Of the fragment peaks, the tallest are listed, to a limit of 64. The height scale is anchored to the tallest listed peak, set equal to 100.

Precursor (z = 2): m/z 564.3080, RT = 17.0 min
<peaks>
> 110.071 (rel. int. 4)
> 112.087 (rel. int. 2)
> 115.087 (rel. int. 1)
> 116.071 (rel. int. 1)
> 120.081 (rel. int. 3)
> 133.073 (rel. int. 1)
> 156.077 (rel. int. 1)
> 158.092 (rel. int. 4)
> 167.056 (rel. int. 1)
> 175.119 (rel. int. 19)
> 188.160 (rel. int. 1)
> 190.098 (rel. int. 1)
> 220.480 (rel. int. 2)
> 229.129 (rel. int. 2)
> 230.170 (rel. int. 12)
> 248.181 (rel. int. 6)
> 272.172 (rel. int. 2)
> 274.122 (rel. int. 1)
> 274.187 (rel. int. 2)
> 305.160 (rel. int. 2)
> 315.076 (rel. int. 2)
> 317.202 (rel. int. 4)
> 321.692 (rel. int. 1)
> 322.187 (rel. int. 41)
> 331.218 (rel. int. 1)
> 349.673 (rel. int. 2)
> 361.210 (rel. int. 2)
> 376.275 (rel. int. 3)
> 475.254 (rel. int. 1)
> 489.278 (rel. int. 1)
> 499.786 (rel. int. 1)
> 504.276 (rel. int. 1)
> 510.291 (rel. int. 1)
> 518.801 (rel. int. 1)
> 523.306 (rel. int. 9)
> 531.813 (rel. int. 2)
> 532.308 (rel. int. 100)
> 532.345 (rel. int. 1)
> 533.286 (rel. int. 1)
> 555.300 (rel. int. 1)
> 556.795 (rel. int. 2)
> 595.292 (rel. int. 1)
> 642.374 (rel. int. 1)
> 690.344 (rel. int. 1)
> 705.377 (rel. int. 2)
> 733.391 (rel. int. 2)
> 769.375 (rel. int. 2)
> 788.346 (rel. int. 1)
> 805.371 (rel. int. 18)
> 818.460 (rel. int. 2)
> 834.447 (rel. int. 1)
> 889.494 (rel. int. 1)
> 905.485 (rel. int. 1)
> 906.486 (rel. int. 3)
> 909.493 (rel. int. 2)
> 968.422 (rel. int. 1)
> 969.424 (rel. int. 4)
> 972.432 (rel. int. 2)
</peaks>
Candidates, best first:
* (+229.16)-TGYM(+15.99)AIAR (prob. 90%)
Monoisotopic mass: 1126.6008 Da | Precursor error: +0.6 ppm | Share of listed intensity explained: 53% | Cleavages seen: 3 of 7 | From protein: Oxidoreductase (DQK91_10765, A0A6P1ZH03) | Taxon: Oceanidesulfovibrio marinus | Measured neutral mass: 1126.601 Da
Marked peaks: [(112.09, "R-NH3 immonium"), (158.09, "y1-NH3"), (175.12, "y1"), (229.13, "y2-NH3"), (230.17, "intact tag"), (331.22, "b1"), (523.31, "a3"), (532.31, "p-CH4SO++"), (533.29, "b3-H2O"), (555.30, "p-H2O++"), (705.38, "b5-CH4SO"), (769.38, "b5"), (818.46, "b6-CH4SO"), (889.49, "b7-CH4SO")]

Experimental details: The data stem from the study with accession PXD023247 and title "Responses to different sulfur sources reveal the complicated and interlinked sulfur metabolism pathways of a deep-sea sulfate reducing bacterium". Sample from Oceanidesulfovibrio marinus. The proteins had been digested by trypsin. Mass spectrometer: Q Exactive Plus. Fragmentation method: HCD.